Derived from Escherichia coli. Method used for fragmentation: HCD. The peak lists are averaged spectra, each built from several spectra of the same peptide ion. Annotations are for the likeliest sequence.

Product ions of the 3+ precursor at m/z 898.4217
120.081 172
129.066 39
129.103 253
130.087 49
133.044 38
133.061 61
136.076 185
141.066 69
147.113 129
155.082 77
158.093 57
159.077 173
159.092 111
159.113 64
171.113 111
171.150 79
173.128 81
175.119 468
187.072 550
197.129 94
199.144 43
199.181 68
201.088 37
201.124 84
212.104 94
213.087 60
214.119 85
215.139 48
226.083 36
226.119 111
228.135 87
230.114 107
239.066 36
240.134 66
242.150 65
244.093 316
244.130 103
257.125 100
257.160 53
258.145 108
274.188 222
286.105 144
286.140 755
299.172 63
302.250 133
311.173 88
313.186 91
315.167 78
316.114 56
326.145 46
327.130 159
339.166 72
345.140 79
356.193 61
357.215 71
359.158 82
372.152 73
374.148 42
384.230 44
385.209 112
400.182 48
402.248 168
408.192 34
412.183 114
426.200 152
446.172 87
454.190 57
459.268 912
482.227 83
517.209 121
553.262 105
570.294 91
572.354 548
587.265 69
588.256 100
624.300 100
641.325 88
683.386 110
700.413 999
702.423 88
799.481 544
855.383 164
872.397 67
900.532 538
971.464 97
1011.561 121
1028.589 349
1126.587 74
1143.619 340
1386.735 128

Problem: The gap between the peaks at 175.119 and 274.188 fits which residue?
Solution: With a residue mass of 99.068, valine (V) matches the gap of 99.069.

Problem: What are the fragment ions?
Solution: y1 (175.119) | y2 (274.188) | y3 (402.248) | y4 (459.268) | y5 (572.354) | y10 (1143.619) | b2 (187.072) | b3 (286.140) | b4 (385.209) | b6 (570.294) | b7 (641.325) | b9 (872.397) | y1-NH3 (158.093) | y2-NH3 (257.160) | y3-H2O (384.230) | y6-H2O (683.386) | y9-H2O (1011.561) | y10-NH3 (1126.587) | b5-NH3 (482.227) | b6-NH3 (553.262) | b7-NH3 (624.300) | a2 (159.077) | a3 (258.145) | a4 (357.215) | int LG (171.113) | int VV-CO (171.150) | int TV-CO (173.128) | int VV (199.144) | int TV (201.124) | int QT-H2O (212.104) | int VN (214.119) | int QV (228.135) | int QT (230.114) | int NAA (257.125) | int LGQ (299.172) | int VVN (313.186) | int VNAA (356.193) | int AAC[Carbamidomethyl]A (374.148) | imm(C(cam)) (133.044)

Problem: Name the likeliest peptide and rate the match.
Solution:
* GEVVNAAC[Carbamidomethyl]AIDSESM[Oxidation]NQTVELGQVR (confident, 99%)

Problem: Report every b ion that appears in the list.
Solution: b2, b3, b4, b6, b7 and b9.

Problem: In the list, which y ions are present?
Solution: y1, y2, y3, y4, y5 and y10.

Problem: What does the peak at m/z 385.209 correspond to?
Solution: m/z 385.209 is b4: the first 4 residues (GEVV), charge 1+.